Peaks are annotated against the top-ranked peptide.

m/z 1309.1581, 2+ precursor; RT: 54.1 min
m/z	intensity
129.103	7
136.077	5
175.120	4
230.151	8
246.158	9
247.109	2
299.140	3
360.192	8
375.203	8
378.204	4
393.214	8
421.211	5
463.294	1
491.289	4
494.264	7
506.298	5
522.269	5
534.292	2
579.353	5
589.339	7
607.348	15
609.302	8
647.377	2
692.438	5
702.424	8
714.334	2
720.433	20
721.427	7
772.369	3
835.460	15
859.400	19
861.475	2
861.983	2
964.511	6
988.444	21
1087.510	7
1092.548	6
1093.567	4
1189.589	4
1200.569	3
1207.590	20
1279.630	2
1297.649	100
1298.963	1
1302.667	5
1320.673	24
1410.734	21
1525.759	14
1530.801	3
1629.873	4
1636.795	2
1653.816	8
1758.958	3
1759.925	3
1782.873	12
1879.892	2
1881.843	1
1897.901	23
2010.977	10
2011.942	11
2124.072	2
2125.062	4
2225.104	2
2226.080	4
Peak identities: 136.077 -> Imm-Y | 175.120 -> y1 | 230.151 -> b2 | 246.158 -> y2 | 360.192 -> internal YTL-H2O | 375.203 -> y3 | 378.204 -> internal YTL | 393.214 -> b3 | 491.289 -> internal YTLI | 494.264 -> b4 | 506.298 -> internal KYTL | 522.269 -> y4 | 579.353 -> a5 | 589.339 -> b5-H2O | 607.348 -> b5 | 609.302 -> y5 | 692.438 -> a6 | 702.424 -> b6-H2O | 720.433 -> b6 | 772.369 -> y6 | 835.460 -> b7 | 859.400 -> y7 | 964.511 -> b8 | 988.444 -> y8 | 1087.510 -> y9 | 1189.589 -> b10-H2O | 1207.590 -> b10 | 1279.630 -> y11-H2O | 1297.649 -> y11 | 1302.667 -> b11-H2O | 1320.673 -> b11 | 1410.734 -> y12 | 1525.759 -> y13 | 1530.801 -> b13 | 1629.873 -> b14 | 1636.795 -> y14-NH3 | 1653.816 -> y14 | 1782.873 -> y15 | 1879.892 -> y16-H2O | 1897.901 -> y16 | 2010.977 -> y17 | 2124.072 -> y18 | 2125.062 -> y18+i | 2225.104 -> y19 | 2226.080 -> b19-NH3
Peptide call: TKYTLIDEQDIPLVESYSFEAR
How sure: 0.99
Mods: none
Error: +2.2 ppm
From protein: Zinc finger MYND domain-containing protein 19 (ZMYND19, Q96E35)
Location: 18-39
Protein's organism: Homo sapiens
Neutral mass: 2616.302 Da
Order taken from the database: T1-K2, P12-L13

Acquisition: The biological source of the sample is Homo sapiens. Protease: trypsin. Fragmentation type: HCD.